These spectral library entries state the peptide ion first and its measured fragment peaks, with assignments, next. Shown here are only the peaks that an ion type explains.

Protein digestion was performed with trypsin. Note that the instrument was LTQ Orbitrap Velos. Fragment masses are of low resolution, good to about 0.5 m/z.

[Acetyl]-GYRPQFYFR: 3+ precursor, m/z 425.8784
  135.98 -> 4 <Imm-Y>
  235.08 -> 14 <a_2>
  245.04 -> 11 <b_2-H2O>
  263.13 -> 3 <b_2>
  316.76 -> 7 <y_4(2+)>
  322.34 -> 25 <y_2 or b_5(2+)>
  396.24 -> 8 <b_6(2+)>
  401.12 -> 5 <b_3-H2O>
  485.25 -> 31 <y_3>
  486.28 -> 11 <y_3 13C>
  498.91 -> 13 <y_7-NH3(2+)>
  507.38 -> 100 <y_7(2+)>
  588.95 -> 9 <y_8(2+)>
  626.31 -> 3 <b_5-H2O>
  632.26 -> 20 <y_4>
  633.26 -> 8 <y_4 13C>
  644.28 -> 15 <b_5>
  645.28 -> 6 <b_5 13C>
  791.33 -> 5 <b_6>
How sure: good, 85%